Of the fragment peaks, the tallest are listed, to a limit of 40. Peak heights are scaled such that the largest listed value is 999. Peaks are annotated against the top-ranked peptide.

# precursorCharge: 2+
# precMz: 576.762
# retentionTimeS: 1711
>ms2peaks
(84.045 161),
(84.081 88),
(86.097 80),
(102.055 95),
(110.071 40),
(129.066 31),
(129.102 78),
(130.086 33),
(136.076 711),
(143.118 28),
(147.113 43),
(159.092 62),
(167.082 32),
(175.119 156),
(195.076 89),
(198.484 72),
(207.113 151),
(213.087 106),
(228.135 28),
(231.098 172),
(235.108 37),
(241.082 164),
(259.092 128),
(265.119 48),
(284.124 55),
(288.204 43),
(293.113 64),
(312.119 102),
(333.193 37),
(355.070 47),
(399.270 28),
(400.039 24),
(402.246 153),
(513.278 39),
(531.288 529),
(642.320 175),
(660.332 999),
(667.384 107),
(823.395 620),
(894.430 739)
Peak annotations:
175.12: y1 +R
288.20: y2 +I
402.25: y3 +N
531.29: y4 +E
660.33: y5 +E
823.40: y6 +Y
894.43: y7 +A
259.09: b2 +EE
513.28: y4-H2O
642.32: y5-H2O
241.08: b2-H2O
312.12: b3-H2O
102.06: a1
231.10: a2
207.11: int(AY-CO)
228.14: int(NI)
235.11: int(AY)
265.12: int(YE-CO)
293.11: int(YE)
84.05: imm(E-H2O)
86.10: imm(L/I)
136.08: imm(Y)
Best match: EEAYEENIR
Conf.: 0.99
PTMs: none
Formula: C48H73N13O20
Theoretical neutral mass: 1151.5095 Da
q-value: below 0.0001
Order taken from the database: none

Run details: The sample was taken from Schistosoma mansoni. Conditions of this sample: material: esophageal fragment; time: adult, 45 days after mouse infection. The proteins had been digested by trypsin.